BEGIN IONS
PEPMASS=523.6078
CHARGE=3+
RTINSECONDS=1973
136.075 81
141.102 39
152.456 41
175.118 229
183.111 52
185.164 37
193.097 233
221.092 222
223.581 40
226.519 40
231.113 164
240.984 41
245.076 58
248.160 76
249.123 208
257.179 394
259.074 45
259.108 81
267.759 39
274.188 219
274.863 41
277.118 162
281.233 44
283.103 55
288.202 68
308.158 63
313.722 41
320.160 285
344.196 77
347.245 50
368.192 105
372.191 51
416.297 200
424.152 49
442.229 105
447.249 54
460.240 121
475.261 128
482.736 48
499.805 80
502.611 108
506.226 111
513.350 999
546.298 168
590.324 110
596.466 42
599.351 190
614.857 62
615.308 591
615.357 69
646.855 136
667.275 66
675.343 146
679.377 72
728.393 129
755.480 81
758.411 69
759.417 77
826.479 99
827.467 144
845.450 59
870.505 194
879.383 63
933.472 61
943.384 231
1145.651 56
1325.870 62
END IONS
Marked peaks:
175.118: y1+
288.202: y2+
416.297: y3+
513.350: y4+
257.179: y4++
313.722: y5++
755.480: y6+
870.505: y7+
499.805: y8++
646.855: y10++
277.118: b2+
424.152: b3+
943.384: b7+
614.857: y10-CH4SO++
259.108: b2-H2O+
879.383: b7-CH4SO+
249.123: a2+
615.357: y10-CH4SO++ M+1
Call: FEM[Oxidation]FKDEIPKLR (secure)
PTMs: oxidation on M3; Chemical formula: C72H113N17O20S; Calculated monoisotopic mass: 1567.8069 Da

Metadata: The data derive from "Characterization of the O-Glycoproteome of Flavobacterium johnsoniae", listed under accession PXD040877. Sample source (organism): Flavobacterium johnsoniae UW101. The enzyme used for digestion was trypsin. For these measurements the instrument was Orbitrap Fusion Lumos.